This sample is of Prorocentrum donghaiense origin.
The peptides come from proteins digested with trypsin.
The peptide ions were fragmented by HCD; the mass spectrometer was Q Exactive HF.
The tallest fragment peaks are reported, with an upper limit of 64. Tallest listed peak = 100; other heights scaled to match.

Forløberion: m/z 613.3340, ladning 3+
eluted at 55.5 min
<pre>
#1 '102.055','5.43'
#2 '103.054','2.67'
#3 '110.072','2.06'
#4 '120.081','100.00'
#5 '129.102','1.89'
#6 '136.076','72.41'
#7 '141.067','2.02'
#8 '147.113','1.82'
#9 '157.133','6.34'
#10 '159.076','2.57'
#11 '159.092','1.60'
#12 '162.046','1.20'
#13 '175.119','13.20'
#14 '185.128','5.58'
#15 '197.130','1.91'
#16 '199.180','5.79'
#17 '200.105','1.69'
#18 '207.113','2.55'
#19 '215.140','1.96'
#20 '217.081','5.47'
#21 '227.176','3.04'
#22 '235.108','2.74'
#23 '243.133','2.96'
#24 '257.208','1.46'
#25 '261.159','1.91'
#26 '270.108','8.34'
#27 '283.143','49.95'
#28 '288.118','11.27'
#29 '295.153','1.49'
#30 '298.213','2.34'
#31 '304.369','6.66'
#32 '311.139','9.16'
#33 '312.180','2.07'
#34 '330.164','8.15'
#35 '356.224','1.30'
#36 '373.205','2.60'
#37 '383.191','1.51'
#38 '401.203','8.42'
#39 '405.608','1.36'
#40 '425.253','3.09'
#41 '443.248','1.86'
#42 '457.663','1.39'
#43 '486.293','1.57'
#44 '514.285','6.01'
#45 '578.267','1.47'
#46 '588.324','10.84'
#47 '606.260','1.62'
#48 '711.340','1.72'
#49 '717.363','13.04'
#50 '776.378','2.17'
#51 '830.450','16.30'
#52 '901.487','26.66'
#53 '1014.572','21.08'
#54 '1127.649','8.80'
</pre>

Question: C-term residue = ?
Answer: Arginine (R)

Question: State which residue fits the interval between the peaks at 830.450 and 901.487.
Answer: The gap amounts to 71.037; the matching residue is alanine (A) at residue mass 71.037.

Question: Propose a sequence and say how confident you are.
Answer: {"FYASEILLAIEYLHR": "99%"}

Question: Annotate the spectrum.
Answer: 175.12 [y1 +R], 312.18 [y2 +H], 588.32 [y4 +YL], 717.36 [y5 +E], 830.45 [y6 +I], 901.49 [y7 +A], 1014.57 [y8 +L], 1127.65 [y9 +L], 311.14 [b2 +FY], 711.34 [b6], 295.15 [y2-NH3], 283.14 [a2], 141.07 [int AS-H2O], 157.13 [int LA-CO], 159.08 [int AS], 185.13 [int LA], 199.18 [int IL-CO], 207.11 [int YA-CO], 215.14 [int EI-CO], 217.08 [int SE], 227.18 [int IL], 235.11 [int YA], 243.13 [int EI], 270.11 [int ASE-H2O], 288.12 [int ASE], 298.21 [int LLA], 330.16 [int SEI], 401.20 [int ASEI], 443.25 [int SEIL], 102.06 [imm E], 110.07 [imm H], 120.08 [imm F], 136.08 [imm Y]

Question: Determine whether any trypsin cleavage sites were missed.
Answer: Zero.

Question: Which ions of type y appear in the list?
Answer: y1, y2, y4, y5, y6, y7, y8 and y9.

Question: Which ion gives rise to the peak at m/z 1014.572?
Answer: That peak, m/z 1014.572, is y8: the last 8 residues (LAIEYLHR), charge 1+.